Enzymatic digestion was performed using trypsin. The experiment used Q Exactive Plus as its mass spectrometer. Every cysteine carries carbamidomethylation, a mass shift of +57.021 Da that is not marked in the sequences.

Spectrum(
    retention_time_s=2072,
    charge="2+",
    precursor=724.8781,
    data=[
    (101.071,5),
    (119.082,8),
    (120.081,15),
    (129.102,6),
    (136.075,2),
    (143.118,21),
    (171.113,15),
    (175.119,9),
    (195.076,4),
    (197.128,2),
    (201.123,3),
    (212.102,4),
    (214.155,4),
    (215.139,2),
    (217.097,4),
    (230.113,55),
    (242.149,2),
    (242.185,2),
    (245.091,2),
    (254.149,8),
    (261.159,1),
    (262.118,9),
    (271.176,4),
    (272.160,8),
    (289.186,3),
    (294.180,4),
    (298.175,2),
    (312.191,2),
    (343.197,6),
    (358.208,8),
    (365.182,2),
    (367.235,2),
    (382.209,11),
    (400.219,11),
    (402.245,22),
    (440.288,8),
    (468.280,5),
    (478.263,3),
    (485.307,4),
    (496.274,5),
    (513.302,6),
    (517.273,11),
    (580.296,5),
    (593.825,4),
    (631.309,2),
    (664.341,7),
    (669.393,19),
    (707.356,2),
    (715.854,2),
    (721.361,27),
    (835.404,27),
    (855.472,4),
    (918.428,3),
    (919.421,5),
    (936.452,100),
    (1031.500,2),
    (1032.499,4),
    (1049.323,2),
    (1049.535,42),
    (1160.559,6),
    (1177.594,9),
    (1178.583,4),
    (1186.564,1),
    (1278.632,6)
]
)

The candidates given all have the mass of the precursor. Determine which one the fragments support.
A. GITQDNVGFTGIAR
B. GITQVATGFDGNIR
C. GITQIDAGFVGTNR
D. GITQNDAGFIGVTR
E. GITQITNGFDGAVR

E fits best. The counts of b and y ions that match are 7 for A, 9 for B, 9 for C, 7 for D and 14 for E.

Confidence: 0.99
Fragment assignments:
936.452,y9
230.113,internal TQ
1049.535,y10
721.361,y7
835.404,y8
402.245,y4
143.118,a2
171.113,b2
120.081,imm F
382.209,b4-H2O
400.219,b4
517.273,y5
175.119,y1
1177.594,y11
254.149,b3-H2O
272.160,b3
664.341,y6
1278.632,y12
343.197,internal ITQ
1160.559,y11-NH3
513.302,b5
496.274,b5-NH3
101.071,imm Q
919.421,y9-NH3
580.296,y11-H2O 2+
485.307,a5
212.102,internal TQ-H2O
214.155,internal QI-CO
215.139,internal IT
242.149,internal QI
631.309,y12-NH3 2+
197.128,internal IT-H2O